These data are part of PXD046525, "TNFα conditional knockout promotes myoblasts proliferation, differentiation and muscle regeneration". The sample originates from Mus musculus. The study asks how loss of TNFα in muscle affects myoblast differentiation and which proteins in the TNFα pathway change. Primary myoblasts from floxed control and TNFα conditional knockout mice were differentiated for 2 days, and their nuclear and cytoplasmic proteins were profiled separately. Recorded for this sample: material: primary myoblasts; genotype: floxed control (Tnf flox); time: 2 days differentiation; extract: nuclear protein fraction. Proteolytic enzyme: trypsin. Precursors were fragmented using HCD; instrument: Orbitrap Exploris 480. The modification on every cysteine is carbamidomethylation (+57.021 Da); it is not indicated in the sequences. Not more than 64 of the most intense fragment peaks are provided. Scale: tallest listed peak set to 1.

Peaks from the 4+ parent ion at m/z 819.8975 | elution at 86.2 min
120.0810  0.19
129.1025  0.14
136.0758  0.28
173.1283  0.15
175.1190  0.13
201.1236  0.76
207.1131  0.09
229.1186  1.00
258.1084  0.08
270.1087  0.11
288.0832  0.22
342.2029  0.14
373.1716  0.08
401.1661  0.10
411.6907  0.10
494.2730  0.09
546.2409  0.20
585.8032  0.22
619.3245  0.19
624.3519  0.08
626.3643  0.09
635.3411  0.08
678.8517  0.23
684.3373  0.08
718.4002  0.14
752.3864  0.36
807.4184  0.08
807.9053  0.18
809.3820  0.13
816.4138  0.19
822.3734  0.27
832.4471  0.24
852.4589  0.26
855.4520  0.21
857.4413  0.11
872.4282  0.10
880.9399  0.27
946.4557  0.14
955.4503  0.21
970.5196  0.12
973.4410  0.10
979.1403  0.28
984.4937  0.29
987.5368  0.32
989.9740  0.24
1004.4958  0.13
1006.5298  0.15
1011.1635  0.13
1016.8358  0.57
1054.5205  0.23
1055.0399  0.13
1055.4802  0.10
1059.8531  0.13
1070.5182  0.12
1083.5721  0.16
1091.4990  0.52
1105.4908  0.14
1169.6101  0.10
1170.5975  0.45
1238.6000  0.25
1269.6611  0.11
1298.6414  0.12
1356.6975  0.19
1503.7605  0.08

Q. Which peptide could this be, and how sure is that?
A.
1) VELAGRPEPGYESMEQFSVSVEHVAEMLR: 0.99

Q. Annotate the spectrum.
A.
| m/z | ion |
|---|---|
| 175.1190 | y1 |
| 619.3245 | y5 |
| 718.4002 | y6 |
| 855.4520 | y7 |
| 984.4937 | y8 |
| 1083.5721 | y9 |
| 1170.5975 | y10 |
| 585.8032 | y10++ |
| 1269.6611 | y11 |
| 635.3411 | y11++ |
| 1356.6975 | y12 |
| 678.8517 | y12++ |
| 1503.7605 | y13 |
| 752.3864 | y13++ |
| 816.4138 | y14++ |
| 880.9399 | y15++ |
| 946.4557 | y16++ |
| 989.9740 | y17++ |
| 955.4503 | y25+++ |
| 979.1403 | y26+++ |
| 1016.8358 | y27+++ |
| 229.1186 | b2 |
| 342.2029 | b3 |
| 626.3643 | b6 |
| 852.4589 | b8 |
| 1006.5298 | b10 |
| 1169.6101 | b11 |
| 1298.6414 | b12 |
| 807.4184 | y14-H2O++ |
| 807.9053 | y14-NH3++ |
| 872.4282 | y15-NH3++ |
| 684.3373 | b13-H2O++ |
| 201.1236 | a2 |
| 258.1084 | internal EQ |
| 120.0810 | imm. F |
| 136.0758 | imm. Y |

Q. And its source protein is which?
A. Tripartite motif-containing protein 54 (Trim54, Q9ERP3), residues 296 to 324.

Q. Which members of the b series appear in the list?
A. b2, b3, b6, b8, b10, b11 and b12.

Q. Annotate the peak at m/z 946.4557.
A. The peak at m/z 946.4557 is the ion y16++, which here means the last 16 residues (MEQFSVSVEHVAEMLR), charge 2+.

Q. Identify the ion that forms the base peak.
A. The peak at m/z 229.1186 belongs to b2, i.e. the first 2 residues (VE), charge 1+.